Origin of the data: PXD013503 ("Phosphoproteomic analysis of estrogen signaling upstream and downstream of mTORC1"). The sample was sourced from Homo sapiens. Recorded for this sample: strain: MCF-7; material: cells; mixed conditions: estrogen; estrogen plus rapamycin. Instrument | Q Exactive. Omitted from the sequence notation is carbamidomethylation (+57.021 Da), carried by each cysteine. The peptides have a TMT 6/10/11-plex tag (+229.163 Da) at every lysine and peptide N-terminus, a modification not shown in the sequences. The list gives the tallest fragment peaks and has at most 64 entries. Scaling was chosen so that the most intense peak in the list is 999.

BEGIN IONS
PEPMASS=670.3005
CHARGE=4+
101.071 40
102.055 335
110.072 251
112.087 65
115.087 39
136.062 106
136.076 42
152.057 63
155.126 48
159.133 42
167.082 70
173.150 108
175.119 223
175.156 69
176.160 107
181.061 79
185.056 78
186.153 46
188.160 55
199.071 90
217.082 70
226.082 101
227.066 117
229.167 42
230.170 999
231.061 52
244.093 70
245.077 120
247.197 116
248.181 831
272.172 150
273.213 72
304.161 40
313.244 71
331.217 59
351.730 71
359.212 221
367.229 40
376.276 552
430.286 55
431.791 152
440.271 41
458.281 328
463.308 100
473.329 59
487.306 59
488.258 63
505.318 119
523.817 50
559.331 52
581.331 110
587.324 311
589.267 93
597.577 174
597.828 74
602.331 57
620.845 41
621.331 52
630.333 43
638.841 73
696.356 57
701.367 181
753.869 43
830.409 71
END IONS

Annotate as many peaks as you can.
ion	m/z
y1	376.276
y2	505.318
y3²⁺	431.791
b1	359.212
b2	458.281
b3	587.324
b4	701.367
b5	830.409
y2-H2O	487.306
y5-H3PO4²⁺	523.817
y6-H3PO4²⁺	581.331
y7-H3PO4²⁺	638.841
y8-H3PO4²⁺	696.356
y9-H3PO4²⁺	753.869
b2-H2O	440.271
a1	331.217
a2	430.286
a3	559.331
internal DKE	602.331
immonium E	102.055
whole tag	230.170

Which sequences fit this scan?
- EVENEDEDDDDS(+79.97)DKEK (confidence 0.99)

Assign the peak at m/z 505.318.
The ion at m/z 505.318 is y2, corresponding to the last 2 residues (EK), charge 1+.

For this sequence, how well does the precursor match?
Theoretical m/z 670.3007; mass error -0.3 ppm.